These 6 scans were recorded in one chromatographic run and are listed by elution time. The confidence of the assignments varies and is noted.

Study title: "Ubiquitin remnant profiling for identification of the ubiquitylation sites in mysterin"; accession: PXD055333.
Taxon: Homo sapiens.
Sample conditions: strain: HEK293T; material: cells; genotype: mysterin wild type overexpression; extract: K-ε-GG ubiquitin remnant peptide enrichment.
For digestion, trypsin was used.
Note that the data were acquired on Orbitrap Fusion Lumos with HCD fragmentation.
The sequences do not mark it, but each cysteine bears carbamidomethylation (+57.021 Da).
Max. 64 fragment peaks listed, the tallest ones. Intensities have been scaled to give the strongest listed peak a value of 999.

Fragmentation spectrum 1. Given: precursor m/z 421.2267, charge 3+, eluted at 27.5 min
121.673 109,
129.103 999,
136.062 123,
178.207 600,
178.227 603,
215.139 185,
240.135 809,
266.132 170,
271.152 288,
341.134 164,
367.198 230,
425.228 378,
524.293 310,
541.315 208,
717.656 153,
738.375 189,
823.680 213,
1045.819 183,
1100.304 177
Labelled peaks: 367.20 (y3+); 738.38 (y5+); 271.15 (b2+); 425.23 (b4+); 524.29 (b5+); 129.10 (y1-H2O+)
Leading candidate: RNPGVK(gg)EGYK [90%]
Chemical formula: C54H88N18O17 | Theoretical neutral mass: 1260.6575 Da | Explained intensity: 39% | Bond coverage: 4 of 9 | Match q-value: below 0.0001

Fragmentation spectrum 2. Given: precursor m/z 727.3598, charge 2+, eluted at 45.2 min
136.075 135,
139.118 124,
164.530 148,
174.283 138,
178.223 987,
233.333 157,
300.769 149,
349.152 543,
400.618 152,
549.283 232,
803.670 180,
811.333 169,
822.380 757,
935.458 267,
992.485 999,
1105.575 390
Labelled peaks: 549.28 (y3+); 822.38 (y6+); 935.46 (y7+); 992.49 (y8+); 1105.58 (y9+); 349.15 (b3+); 136.08 (Imm-Y)
Leading candidate: YGQLGLGTDCK(gg)K [70%]; YGQLGLGTDCKK(gg) [15%]

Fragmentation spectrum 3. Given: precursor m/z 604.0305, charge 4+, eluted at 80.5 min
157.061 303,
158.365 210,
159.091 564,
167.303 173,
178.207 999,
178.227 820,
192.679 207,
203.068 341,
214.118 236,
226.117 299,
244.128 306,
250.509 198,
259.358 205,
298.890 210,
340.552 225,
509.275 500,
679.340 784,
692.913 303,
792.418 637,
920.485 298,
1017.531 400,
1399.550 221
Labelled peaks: 679.34 (y4+); 792.42 (y5+); 920.49 (y6+); 1017.53 (y7+); 509.28 (y7++); 203.07 (b2+); 159.09 (Imm-W)
Leading candidate: SDWEVKEEMDFPQLMK(gg)MR [90%]
Chemical formula: C104H161N27O33S3 | Theoretical neutral mass: 2412.0912 Da | Explained intensity: 42% | Bond coverage: 5 of 17 | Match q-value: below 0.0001

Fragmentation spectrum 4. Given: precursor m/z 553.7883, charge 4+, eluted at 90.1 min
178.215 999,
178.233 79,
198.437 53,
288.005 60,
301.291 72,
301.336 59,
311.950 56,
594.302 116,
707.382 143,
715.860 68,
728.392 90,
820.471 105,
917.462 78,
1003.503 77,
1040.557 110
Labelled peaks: 594.30 (y4+); 707.38 (y5+); 820.47 (y6+); 1040.56 (y8+); 728.39 (b6+)
Leading candidate: ASIK(gg)DVLDSEGYLLFYHK [90%]
Chemical formula: C102H154N24O31 | Theoretical neutral mass: 2211.1212 Da | Explained intensity: 26% | Bond coverage: 5 of 17 | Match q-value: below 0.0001

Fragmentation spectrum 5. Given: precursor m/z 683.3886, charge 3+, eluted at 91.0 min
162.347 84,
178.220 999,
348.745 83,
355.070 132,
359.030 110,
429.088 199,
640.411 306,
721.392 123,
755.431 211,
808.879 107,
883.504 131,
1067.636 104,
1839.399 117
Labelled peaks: 640.41 (y6+); 755.43 (y7+); 883.50 (y8+); 1067.64 (y10+); 721.39 (b7-H2O+)
Leading candidate: QSPEALLK(gg)ALQDPALALR [60%]

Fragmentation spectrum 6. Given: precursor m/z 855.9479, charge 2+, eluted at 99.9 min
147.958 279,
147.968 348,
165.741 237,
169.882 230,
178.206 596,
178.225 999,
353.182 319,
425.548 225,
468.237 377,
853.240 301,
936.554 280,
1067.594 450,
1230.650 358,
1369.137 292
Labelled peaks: 936.55 (y7+); 1067.59 (y8+); 1230.65 (y9+); 353.18 (b3+)
Leading candidate: (pyro)-QIQQYMK(gg)IISSFK [90%]
Chemical formula: C78H123N19O22S | Theoretical neutral mass: 1709.8811 Da | Explained intensity: 27% | Bond coverage: 4 of 12 | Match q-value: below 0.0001